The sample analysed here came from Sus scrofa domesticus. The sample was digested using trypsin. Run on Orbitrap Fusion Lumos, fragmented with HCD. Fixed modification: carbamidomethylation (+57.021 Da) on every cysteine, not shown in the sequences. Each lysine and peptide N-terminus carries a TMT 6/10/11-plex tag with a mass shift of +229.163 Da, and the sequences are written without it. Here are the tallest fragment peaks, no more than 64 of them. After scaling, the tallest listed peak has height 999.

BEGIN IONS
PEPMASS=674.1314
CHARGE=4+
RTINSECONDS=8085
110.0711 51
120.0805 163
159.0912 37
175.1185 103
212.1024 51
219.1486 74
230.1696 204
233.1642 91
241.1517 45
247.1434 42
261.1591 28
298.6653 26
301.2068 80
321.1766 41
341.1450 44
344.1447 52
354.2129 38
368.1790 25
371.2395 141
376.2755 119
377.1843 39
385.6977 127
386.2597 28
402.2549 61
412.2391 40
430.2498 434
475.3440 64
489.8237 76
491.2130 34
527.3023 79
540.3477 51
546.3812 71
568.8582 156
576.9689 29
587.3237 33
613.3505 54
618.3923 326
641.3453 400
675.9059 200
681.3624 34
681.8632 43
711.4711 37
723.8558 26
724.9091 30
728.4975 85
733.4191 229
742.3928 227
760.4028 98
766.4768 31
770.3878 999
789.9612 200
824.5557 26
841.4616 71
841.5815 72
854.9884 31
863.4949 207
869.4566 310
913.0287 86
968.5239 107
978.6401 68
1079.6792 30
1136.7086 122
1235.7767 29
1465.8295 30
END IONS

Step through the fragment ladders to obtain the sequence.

The neutral mass calculated from the precursor m/z 674.1314 and charge 4+ is 2692.496 Da.

y-ion series, C-terminus onward, starting at 19.018 (water plus a proton):
y1 175.1185: +156.1007 = R
y3 371.2395: +196.1210 = possibly P + V (order not shown)
y4 728.4975: +357.2580 = K(+229.16)
y5 841.5815: +113.0840 = L/I
y6 978.6401: +137.0586 = H
y7 1079.6792: +101.0391 = T
y8 1136.7086: +57.0294 = G
y9 1235.7767: +99.0681 = V
y11 1465.8295: +230.0528 = tentatively D + D
MH+ exceeds the last y ion by 1227.67, corresponding to a gap, not read here

b series from the N-terminal end, starting value H+ (1.007):
b1 301.2068: +300.1995 = A with the terminal +229.16
b2 430.2498: +129.0430 = E
b3 527.3023: +97.0525 = P
b4 641.3453: +114.0430 = N
b5 770.3878: +129.0425 = E
b6 869.4566: +99.0688 = V
b7 968.5239: +99.0673 = V

From b 968.5239, y 1465.8295 and the neutral mass: 260.16 = possibly F + L/I (order not shown)

Partial sequence: AEPNEVV[260.16][230.0528]VGTHLK[196.1210]R. L is written for L/I.

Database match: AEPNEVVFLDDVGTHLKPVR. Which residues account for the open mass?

The gap of 260.16 is FL, calculated 260.152.
The gap of 230.0528 is DD, calculated 230.054.
The gap of 196.1210 is PV, calculated 196.121.
Calculated mass 2692.495 Da; observed 2692.496 Da.

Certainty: 0.99
Labelled peaks:
- Imm-H, 110.0711
- Imm-F, 120.0805
- y(1), 175.1185
- int(PN), 212.1024
- int(VF-CO), 219.1486
- whole tag, 230.1696
- int(FL-CO), 233.1642
- int(VF), 247.1434
- int(FL), 261.1591
- b(1), 301.2068
- int(EPN), 341.1450
- int(LDD), 344.1447
- y(3)-NH3, 354.2129
- y(3), 371.2395
- a(2), 402.2549
- b(2)-H2O, 412.2391
- b(2), 430.2498
- y(6)++, 489.8237
- int(FLDD), 491.2130
- b(3), 527.3023
- y(7)++, 540.3477
- y(8)++, 568.8582
- a(4), 613.3505
- y(9)++, 618.3923
- b(4), 641.3453
- y(10)++, 675.9059
- y(4)-NH3, 711.4711
- y(11)-NH3++, 724.9091
- y(4), 728.4975
- y(11)++, 733.4191
- a(5), 742.3928
- b(5), 770.3878
- y(12)++, 789.9612
- y(5)-NH3, 824.5557
- a(6), 841.4616
- y(5), 841.5815
- y(13)-NH3++, 854.9884
- y(13)++, 863.4949
- b(6), 869.4566
- y(14)++, 913.0287
- b(7), 968.5239
- y(6), 978.6401
- y(7), 1079.6792
- y(8), 1136.7086
- y(9), 1235.7767
- y(11), 1465.8295